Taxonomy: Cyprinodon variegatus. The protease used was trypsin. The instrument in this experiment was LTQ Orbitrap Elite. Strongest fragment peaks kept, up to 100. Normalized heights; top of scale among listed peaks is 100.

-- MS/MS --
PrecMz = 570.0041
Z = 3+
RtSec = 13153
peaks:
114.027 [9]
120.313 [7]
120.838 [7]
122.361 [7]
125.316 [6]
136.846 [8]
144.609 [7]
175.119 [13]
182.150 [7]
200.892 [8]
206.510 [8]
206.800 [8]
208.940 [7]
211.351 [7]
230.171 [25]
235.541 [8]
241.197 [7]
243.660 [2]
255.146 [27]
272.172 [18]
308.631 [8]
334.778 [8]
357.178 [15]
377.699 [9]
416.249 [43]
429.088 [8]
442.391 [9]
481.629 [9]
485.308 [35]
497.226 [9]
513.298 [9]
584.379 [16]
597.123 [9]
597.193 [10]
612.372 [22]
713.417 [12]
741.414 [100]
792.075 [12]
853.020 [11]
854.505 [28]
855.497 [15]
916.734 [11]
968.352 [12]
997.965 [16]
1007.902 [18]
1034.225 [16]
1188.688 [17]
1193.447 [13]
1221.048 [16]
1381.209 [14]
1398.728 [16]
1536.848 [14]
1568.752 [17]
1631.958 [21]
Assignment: [+229.1629]-WPVELLENLLPR (confident)
Elemental formula: C78[13C]4H131N18[15N]O20; Calculated mass: 1706.9922 Da; Mass error: -1.0 ppm; Intensity explained: 46%; Cleavages seen: 7 of 11; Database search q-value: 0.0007; From protein: Alpha-1,4 glucan phosphorylase (A0A3Q2CIL7); Protein positions: 431-442; Species: Cyprinodon variegatus
Ions assigned:
y(1) 175.119
y(2) 272.172
b(1) 416.249
b(2) 513.298
b(3) 612.372
b(4) 741.414
b(5) 854.505
y(2)-NH3 255.146
a(2) 485.308
a(3) 584.379
a(4) 713.417
int. LEN 357.178
intact tag 230.171